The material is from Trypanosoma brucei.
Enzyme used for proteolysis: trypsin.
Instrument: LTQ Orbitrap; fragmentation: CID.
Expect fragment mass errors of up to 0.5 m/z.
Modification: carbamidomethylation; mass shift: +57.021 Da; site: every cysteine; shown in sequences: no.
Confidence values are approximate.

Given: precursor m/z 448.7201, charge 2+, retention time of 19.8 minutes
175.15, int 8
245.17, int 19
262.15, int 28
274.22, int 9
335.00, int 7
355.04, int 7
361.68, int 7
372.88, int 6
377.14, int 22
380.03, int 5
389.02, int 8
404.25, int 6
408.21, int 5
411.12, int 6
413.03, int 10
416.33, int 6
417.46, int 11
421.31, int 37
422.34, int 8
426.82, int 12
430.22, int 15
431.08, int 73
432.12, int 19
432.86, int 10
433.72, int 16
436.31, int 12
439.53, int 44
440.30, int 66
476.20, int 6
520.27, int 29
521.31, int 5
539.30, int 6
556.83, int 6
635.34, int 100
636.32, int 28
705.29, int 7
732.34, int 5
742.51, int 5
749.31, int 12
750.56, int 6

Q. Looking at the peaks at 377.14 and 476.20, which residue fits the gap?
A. A gap of 99.06 fits valine (V), residue mass 99.07.

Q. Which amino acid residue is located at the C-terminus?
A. R, that is, arginine.

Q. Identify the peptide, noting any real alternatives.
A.
* FNDVM(ox)VR, probability 99%

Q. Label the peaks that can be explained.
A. 175.15: y(1) | 245.17: b(2)-NH3 | 262.15: b(2) | 274.22: y(2) | 377.14: b(3) | 404.25: y(3)-NH3 | 421.31: y(3) | 422.34: y(3)+i | 439.53: parent-H2O²⁺ | 476.20: b(4) | 520.27: y(4) | 521.31: y(4)+i | 635.34: y(5) | 636.32: y(5)+i | 705.29: b(6)-NH3 | 732.34: y(6)-NH3 | 749.31: y(6)

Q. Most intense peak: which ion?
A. m/z 635.34 is y(5): the last 5 residues (DVMVR), charge 1+.